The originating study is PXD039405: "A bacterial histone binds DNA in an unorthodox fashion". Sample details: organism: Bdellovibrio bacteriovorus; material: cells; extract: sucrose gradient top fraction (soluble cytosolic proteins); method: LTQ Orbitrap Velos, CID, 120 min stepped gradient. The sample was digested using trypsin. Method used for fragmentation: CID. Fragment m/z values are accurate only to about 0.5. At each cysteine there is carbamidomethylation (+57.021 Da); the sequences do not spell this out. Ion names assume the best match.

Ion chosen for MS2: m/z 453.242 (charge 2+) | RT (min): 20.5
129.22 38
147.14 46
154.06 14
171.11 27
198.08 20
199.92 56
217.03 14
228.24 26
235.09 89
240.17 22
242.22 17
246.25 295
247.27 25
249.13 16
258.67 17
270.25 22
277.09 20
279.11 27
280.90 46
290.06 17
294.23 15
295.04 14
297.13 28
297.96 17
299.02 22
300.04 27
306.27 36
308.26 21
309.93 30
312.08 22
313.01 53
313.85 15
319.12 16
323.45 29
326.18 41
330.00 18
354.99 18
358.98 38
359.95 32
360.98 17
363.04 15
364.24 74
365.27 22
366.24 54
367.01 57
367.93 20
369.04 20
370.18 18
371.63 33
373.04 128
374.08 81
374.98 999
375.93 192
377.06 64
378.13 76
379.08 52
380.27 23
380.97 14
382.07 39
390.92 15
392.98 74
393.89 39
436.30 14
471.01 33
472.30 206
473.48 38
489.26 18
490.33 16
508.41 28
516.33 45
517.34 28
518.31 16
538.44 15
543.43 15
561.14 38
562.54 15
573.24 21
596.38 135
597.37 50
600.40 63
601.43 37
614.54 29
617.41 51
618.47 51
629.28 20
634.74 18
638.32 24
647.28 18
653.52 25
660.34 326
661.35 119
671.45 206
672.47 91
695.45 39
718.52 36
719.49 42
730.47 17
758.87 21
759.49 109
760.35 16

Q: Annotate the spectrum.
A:
147.14,y1
246.25,y2
472.30,y4
600.40,y5
671.45,y6
235.09,b2
660.34,b6
759.49,b7
653.52,y6-H2O
473.48,y4 13C
661.35,b6 13C
672.47,y6 13C
760.35,b7 13C

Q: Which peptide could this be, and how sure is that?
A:
#1 SM[Oxidation]AKPEVK, secure

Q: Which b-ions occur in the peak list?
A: b2, b6 and b7.